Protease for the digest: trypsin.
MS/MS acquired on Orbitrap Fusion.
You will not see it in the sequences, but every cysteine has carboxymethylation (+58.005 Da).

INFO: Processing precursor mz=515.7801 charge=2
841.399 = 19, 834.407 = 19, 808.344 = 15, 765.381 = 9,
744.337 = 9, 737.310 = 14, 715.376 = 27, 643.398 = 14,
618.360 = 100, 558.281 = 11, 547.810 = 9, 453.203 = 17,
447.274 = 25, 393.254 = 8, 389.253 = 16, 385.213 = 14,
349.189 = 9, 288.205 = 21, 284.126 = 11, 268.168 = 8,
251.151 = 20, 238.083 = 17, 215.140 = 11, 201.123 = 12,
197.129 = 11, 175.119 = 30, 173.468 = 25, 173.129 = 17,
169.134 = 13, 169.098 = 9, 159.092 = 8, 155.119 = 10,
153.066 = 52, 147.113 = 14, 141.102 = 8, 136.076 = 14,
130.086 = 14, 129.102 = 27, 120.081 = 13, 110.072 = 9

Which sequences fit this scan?
[Gln->pyro-Glu]-QTSITQTIR (0.95)

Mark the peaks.
175.119 (y_1), 288.205 (y_2), 389.253 (y_3), 618.360 (y_5)